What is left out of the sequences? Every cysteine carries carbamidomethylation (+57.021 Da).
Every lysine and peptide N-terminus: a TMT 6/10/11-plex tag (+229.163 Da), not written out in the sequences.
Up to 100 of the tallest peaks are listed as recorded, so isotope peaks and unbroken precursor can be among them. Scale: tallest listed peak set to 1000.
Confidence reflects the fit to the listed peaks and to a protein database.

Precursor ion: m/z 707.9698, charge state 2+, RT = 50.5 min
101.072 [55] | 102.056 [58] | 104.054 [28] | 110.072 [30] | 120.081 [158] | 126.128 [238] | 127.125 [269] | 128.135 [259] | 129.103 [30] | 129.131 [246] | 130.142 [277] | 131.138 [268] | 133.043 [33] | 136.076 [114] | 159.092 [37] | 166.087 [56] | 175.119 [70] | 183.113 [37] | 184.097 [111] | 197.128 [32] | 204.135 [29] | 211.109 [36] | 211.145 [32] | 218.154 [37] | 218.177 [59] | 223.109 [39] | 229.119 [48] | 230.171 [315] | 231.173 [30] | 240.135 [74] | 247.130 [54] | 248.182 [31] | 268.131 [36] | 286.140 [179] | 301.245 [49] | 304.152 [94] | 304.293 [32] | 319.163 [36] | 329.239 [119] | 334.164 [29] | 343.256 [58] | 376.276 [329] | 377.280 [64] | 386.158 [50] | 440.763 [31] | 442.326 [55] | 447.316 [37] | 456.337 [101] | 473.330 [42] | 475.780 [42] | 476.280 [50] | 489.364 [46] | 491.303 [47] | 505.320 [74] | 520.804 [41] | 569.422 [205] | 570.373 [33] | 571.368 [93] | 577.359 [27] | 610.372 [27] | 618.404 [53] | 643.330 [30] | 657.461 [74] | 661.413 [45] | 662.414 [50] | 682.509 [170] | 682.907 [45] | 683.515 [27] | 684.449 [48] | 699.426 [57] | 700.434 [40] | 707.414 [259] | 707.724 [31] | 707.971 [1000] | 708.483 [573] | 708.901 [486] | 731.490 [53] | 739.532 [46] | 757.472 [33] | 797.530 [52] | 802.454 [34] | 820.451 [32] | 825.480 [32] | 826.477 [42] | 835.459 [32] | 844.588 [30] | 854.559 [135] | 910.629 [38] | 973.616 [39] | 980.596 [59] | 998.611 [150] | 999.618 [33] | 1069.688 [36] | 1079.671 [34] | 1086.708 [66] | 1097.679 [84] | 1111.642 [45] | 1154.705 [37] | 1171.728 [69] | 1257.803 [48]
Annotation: 376.276 (y1 +K), 505.320 (y2 +E), 618.404 (y3 +I), 731.490 (y4 +L), 973.616 (y6 +EI), 1086.708 (y7 +I), 329.239 (b1 +V), 442.326 (b2 +I), 571.368 (b3 +E), 684.449 (b4 +I), 797.530 (b5 +L), 910.629 (b6 +I), 1069.688 (y7-NH3), 301.245 (a1), 707.971 (parent²⁺), 102.056 (immonium E), 230.171 (whole tag), 126.128 (reporter ion), 127.125 (reporter ion), 128.135 (reporter ion), 129.131 (reporter ion), 130.142 (reporter ion), 131.138 (reporter ion), 231.173 (whole tag isotope), 377.280 (y1 isotope)
Peptide call: VIEILIEK (50%) or VLELLLEK (50%)
These differ only by I and L, which have the same mass.
Neutral mass: 1413.925 Da

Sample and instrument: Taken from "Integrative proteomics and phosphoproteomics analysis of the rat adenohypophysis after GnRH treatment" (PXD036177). The sample comes from Rattus norvegicus. The sample: material: adenohypophysis; multiplexed conditions: negative control and GnRH (gonadorelin) treated. Digested with trypsin. Data were collected with HCD fragmentation on Q Exactive HF.